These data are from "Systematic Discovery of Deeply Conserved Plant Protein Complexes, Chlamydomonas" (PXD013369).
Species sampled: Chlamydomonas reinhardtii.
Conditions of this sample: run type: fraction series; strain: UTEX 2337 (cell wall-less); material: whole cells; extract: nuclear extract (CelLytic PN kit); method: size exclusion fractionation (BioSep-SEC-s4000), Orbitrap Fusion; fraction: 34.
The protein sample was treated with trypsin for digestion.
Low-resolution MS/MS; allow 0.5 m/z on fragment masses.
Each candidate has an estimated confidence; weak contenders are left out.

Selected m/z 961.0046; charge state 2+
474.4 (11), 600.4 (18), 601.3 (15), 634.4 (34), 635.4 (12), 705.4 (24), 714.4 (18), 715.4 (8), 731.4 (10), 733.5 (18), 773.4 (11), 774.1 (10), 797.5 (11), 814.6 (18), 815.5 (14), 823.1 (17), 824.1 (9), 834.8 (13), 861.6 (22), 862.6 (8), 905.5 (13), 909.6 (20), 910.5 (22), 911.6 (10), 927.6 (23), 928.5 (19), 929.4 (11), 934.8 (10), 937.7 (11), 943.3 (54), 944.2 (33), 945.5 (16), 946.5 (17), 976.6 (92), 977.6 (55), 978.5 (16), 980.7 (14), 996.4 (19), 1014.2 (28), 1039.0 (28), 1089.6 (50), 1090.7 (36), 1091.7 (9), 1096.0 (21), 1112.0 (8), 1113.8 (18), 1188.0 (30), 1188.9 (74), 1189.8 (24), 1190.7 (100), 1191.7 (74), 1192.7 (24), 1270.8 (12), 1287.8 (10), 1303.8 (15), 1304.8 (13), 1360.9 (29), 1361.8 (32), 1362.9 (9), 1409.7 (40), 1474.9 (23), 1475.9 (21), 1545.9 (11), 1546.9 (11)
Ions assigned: 474.4 (y4) | 600.4 (b6-18) | 634.4 (y5) | 635.4 (y5 isotope) | 714.4 (b7-17) | 715.4 (b7-17 isotope) | 731.4 (b7) | 733.5 (y6) | 823.1 (y15(2+)) | 861.6 (y7) | 862.6 (y7 isotope) | 927.6 (b9-18) | 945.5 (b9) | 976.6 (y8) | 977.6 (y8 isotope) | 1089.6 (y9) | 1090.7 (y9 isotope) | 1190.7 (y10) | 1191.7 (y10 isotope) | 1270.8 (b12-17) | 1287.8 (b12) | 1303.8 (y11) | 1304.8 (y11 isotope) | 1360.9 (y12) | 1474.9 (y13) | 1475.9 (y13 isotope) | 1545.9 (y14) | 1546.9 (y14 isotope)
Suggested sequence: EFVANGLTIDQVC[Carbamidomethyl]TLLK
ID confidence: 99%
Alternative assignments: none
PTMs: carbamidomethylation on C13; Elemental formula: C85H141N21O27S; Precursor error: -4.2 ppm; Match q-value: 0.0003; Source protein: amidophosphoribosyltransferase (CHLRE_05g234638v5, A0A2K3DSL4); Protein positions: 504-520; Protein's organism: Chlamydomonas reinhardtii